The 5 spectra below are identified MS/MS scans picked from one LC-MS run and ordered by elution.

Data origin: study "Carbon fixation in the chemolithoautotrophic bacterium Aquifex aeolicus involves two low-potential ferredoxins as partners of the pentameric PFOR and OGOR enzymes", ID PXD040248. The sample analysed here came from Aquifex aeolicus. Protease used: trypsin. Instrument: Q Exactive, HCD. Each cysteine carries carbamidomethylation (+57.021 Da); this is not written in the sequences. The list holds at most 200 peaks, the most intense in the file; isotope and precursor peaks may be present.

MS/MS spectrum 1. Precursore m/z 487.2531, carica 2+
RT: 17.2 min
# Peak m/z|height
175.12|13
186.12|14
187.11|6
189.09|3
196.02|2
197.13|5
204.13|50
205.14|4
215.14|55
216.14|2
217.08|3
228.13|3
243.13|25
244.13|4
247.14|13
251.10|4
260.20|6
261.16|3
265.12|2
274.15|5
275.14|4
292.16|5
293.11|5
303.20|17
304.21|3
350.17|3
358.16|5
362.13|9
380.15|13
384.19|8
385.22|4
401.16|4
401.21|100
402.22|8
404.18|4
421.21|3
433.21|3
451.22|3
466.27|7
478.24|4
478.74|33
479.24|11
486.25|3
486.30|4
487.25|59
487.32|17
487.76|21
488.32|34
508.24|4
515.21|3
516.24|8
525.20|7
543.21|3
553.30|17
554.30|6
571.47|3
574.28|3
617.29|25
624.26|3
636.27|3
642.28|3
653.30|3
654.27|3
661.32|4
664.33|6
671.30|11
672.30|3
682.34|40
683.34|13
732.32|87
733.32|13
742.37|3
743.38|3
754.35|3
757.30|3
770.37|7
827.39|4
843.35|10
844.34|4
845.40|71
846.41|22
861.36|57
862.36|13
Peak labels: 204.13: y(2) +GK | 303.20: y(3) +V | 466.27: y(4) +Y | 553.30: y(5) +S | 682.34: y(6) +E | 845.40: y(7) +Y | 292.16: b(2) +KY | 421.21: b(3) +E | 508.24: b(4) +S | 671.30: b(5) +Y | 770.37: b(6) +V | 827.39: b(7) +G | 186.12: y(2)-H2O | 187.11: y(2)-NH3 | 664.33: y(6)-H2O | 274.15: b(2)-H2O | 275.14: b(2)-NH3 | 404.18: b(3)-NH3 | 653.30: b(5)-H2O | 742.37: a(6) | 478.24: p-H2O^2 | 478.74: p-NH3^2 | 487.25: p^2 | 350.17: int SYV | 362.13: int YES-H2O | 380.15: int YES | 543.21: int YESY | 205.14: y(2) 13C | 304.21: y(3) 13C | 479.24: p-NH3^2 13C | 487.76: p^2 13C | 554.30: y(5) 13C | 672.30: b(5) 13C | 683.34: y(6) 13C | 743.38: a(6) 13C | 846.41: y(7) 13C
Candidate: KYESYVGK, 0.99
Calculated mass: 972.4916 Da
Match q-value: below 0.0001
Organism: Aquifex aeolicus
Precursor neutral mass: 972.492 Da
Order not fixed by the main ion series: none
Likely interfering peptide: IEDTDPER [z=2] - 175.12: y(1) | 243.13: b(2) | 358.16: b(3) | 401.21: y(3) | 516.24: y(4) | 617.29: y(5) | 732.32: y(6) | 861.36: y(7)

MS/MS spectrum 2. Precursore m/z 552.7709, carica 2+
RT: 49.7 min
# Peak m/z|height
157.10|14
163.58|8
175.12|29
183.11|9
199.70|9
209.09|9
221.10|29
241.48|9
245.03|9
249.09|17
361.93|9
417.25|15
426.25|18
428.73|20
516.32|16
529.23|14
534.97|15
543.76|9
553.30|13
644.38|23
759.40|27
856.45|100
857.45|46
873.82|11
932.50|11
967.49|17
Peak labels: 175.12: y(1) +R | 417.25: y(3) +LE | 516.32: y(4) +V | 644.38: y(5) +Q | 759.40: y(6) +D | 856.45: y(7) +P | 428.73: y(7)^2 | 249.09: b(2) +M(ox)T | 221.10: a(2) | 543.76: p-H2O^2 | 553.30: int PDQVL | 857.45: y(7) 13C
Candidate: M(ox)TPDQVLER, 0.99
Calculated mass: 1103.5281 Da
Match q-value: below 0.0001
Organism: Aquifex aeolicus
Precursor neutral mass: 1103.527 Da
Order not fixed by the main ion series: M1-T2, L7-E8

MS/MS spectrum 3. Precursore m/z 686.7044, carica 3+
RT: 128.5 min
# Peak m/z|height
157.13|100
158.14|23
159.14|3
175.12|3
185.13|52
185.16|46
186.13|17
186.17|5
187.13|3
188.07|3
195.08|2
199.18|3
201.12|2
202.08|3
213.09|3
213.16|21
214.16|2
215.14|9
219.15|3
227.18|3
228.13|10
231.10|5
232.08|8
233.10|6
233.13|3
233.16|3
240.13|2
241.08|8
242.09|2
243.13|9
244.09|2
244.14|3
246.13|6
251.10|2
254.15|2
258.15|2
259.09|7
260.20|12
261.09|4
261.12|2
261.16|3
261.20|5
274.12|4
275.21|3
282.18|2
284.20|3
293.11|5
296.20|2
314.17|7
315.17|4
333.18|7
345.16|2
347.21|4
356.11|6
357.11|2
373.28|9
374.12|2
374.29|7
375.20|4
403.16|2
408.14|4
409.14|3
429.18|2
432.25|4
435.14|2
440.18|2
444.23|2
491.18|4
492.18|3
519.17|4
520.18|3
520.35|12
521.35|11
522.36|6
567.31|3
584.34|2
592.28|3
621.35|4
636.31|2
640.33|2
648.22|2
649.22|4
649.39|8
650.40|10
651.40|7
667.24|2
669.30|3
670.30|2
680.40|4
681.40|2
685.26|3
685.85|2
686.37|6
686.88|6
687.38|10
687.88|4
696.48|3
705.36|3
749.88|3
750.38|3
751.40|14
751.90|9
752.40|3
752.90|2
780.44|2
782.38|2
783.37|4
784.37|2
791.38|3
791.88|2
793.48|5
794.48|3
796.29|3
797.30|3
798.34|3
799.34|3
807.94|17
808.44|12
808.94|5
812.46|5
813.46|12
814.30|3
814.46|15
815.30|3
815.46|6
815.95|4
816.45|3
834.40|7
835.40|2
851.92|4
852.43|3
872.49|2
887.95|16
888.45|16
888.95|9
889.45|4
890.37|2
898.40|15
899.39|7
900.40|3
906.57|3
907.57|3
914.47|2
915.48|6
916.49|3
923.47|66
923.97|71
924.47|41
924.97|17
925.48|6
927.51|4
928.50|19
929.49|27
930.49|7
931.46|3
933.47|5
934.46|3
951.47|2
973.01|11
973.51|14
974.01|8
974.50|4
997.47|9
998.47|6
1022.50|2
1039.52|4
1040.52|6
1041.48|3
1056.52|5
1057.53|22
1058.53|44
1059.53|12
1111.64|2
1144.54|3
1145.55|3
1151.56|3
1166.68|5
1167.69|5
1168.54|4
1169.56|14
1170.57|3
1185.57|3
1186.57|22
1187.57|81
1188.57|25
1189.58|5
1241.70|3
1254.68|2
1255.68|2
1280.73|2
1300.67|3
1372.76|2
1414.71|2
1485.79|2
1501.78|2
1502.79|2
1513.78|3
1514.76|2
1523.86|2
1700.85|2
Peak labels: 333.18: y(3) +GEK | 432.25: y(4) +V | 592.28: y(5) +C | 705.36: y(6) +L | 1241.70: y(11) | 621.35: y(11)^2 | 1372.76: y(12) +M | 1501.78: y(13) +E | 751.40: y(13)^2 | 807.94: y(14)^2 +L | 887.95: y(15)^2 +C | 923.47: y(16)^2 +A | 973.01: y(17)^2 +V | 213.16: b(2) +IV | 284.20: b(3) +A | 444.23: b(4) +C | 258.15: y(2)-H2O | 1166.68: y(10)-H2O | 914.47: y(16)-H2O^2 | 185.16: a(2) | 345.16: int ACL | 403.16: int CLE | 186.17: a(2) 13C | 214.16: b(2) 13C | 751.90: y(13)^2 13C | 752.40: y(13)^2 13C2 | 752.90: y(13)^2 13C3 | 808.44: y(14)^2 13C | 808.94: y(14)^2 13C2 | 888.45: y(15)^2 13C | 888.95: y(15)^2 13C2 | 889.45: y(15)^2 13C3 | 923.97: y(16)^2 13C | 924.47: y(16)^2 13C2 | 924.97: y(16)^2 13C3 | 973.51: y(17)^2 13C | 974.01: y(17)^2 13C2 | 1502.79: y(13) 13C
Candidate: IVACLEMGIRPILCVGEK, 0.99
Calculated mass: 2057.0836 Da
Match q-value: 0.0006
Organism: Aquifex aeolicus
Precursor neutral mass: 2057.091 Da
Order not fixed by the main ion series: G8-I12, G16-K18
Likely interfering peptide: ALEEDYEFLLK [z=2] - 185.13: b(2) | 260.20: y(2) | 314.17: b(3) | 373.28: y(3) | 520.35: y(4) | 649.39: y(5) | 812.46: y(6) | 1185.57: y(9)

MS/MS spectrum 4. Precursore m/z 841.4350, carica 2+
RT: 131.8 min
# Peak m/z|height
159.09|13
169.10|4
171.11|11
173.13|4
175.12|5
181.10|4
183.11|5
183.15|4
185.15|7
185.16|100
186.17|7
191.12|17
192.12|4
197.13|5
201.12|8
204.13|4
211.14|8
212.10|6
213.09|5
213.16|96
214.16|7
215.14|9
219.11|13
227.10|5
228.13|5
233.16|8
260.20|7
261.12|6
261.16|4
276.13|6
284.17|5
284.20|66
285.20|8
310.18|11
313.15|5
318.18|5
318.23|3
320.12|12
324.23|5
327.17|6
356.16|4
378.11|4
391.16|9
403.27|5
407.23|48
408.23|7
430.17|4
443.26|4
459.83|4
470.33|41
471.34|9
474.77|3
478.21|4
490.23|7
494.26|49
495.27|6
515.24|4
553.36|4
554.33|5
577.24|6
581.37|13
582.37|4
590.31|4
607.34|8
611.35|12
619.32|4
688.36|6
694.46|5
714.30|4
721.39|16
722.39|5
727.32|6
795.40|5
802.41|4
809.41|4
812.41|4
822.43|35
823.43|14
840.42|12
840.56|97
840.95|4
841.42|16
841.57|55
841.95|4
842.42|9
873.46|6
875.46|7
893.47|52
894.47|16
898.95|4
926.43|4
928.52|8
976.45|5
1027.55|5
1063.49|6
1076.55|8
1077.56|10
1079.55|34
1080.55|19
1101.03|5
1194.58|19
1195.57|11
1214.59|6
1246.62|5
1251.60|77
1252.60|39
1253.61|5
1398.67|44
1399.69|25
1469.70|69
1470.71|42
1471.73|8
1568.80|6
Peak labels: 310.18: y(2) +YK | 407.23: y(3) +P | 494.26: y(4) +S | 607.34: y(5) +I | 721.39: y(6) +N | 822.43: y(7) +T | 893.47: y(8) +A | 1079.55: y(9) +W | 1194.58: y(10) +D | 1251.60: y(11) +G | 1398.67: y(12) +F | 1469.70: y(13) +A | 213.16: b(2) +IV | 284.20: b(3) +A | 590.31: y(5)-NH3 | 875.46: y(8)-H2O | 185.16: a(2) | 171.11: int VA | 173.13: int IS-CO | 183.11: int IS-H2O | 191.12: int AF-CO | 201.12: int IS | 219.11: int AF | 228.13: int NI | 261.12: int PY | 276.13: int AFG | 318.18: int VAF | 320.12: int FGD | 391.16: int AFGD | 430.17: int GDWA | 159.09: immonium W | 186.17: a(2) 13C | 192.12: int AF-CO 13C | 214.16: b(2) 13C | 285.20: b(3) 13C | 408.23: y(3) 13C | 495.27: y(4) 13C | 722.39: y(6) 13C | 894.47: y(8) 13C | 1080.55: y(9) 13C | 1252.60: y(11) 13C | 1253.61: y(11) 13C2 | 1470.71: y(13) 13C
Candidate: IVAFGDWATNISPYK, 0.99
Calculated mass: 1680.8512 Da
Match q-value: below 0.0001
Organism: Aquifex aeolicus
Precursor neutral mass: 1680.855 Da
Order not fixed by the main ion series: I1-V2, Y14-K15

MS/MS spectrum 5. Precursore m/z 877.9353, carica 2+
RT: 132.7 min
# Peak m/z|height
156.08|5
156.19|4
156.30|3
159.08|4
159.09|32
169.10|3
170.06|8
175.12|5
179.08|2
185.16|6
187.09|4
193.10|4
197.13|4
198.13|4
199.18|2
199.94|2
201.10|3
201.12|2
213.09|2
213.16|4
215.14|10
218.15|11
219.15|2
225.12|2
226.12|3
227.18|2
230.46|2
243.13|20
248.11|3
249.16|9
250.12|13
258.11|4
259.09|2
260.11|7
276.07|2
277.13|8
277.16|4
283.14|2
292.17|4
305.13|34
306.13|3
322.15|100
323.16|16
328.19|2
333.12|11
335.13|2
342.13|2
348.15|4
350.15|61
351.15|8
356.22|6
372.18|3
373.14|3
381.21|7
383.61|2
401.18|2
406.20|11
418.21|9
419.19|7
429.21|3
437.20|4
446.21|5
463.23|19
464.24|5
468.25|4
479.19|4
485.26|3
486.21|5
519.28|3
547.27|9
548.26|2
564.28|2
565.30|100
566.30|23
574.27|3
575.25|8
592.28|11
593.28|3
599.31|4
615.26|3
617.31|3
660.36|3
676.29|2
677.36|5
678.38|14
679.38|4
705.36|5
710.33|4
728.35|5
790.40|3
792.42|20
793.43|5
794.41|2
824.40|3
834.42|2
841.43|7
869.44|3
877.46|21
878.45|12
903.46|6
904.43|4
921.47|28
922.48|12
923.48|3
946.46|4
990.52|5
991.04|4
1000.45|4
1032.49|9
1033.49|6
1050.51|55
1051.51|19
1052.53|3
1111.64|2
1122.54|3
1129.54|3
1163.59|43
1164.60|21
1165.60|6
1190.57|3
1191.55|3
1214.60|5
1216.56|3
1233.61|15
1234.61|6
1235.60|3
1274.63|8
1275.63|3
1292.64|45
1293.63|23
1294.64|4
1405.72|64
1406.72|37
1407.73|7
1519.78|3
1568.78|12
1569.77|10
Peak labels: 218.15: y(2) +AK | 381.21: y(3) +Y | 468.25: y(4) +S | 565.30: y(5) +P | 678.38: y(6) +L | 792.42: y(7) +N | 921.47: y(8) +E | 1050.51: y(9) +E | 1163.59: y(10) +L | 1292.64: y(11) +E | 1405.72: y(12) +L | 1568.78: y(13) +Y | 350.15: b(2) +WY | 463.23: b(3) +L | 592.28: b(4) +E | 705.36: b(5) +L | 1190.57: b(9) | 201.12: y(2)-NH3 | 903.46: y(8)-H2O | 904.43: y(8)-NH3 | 1032.49: y(9)-H2O | 1274.63: y(11)-H2O | 574.27: b(4)-H2O | 322.15: a(2) | 564.28: a(4) | 677.36: a(5) | 215.14: int LE-CO | 225.12: int LE-H2O | 243.13: int LE | 259.09: int EE | 348.15: int PSY | 356.22: int LEL | 372.18: int ELE | 373.14: int EEN | 406.20: int YLE | 419.19: int PSYA | 485.26: int LELE | 519.28: int YLEL | 159.09: immonium W | 219.15: y(2) 13C | 323.16: a(2) 13C | 351.15: b(2) 13C | 464.24: b(3) 13C | 566.30: y(5) 13C | 593.28: b(4) 13C | 679.38: y(6) 13C | 793.43: y(7) 13C | 922.48: y(8) 13C | 923.48: y(8) 13C2 | 1051.51: y(9) 13C | 1164.60: y(10) 13C | 1165.60: y(10) 13C2 | 1275.63: y(11)-H2O 13C | 1293.63: y(11) 13C | 1294.64: y(11) 13C2 | 1406.72: y(12) 13C | 1407.73: y(12) 13C2 | 1569.77: y(13) 13C
Candidate: WYLELEENLPSYAK, 0.99
Calculated mass: 1753.8563 Da
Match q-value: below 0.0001
Organism: Aquifex aeolicus
Precursor neutral mass: 1753.856 Da
Order not fixed by the main ion series: A13-K14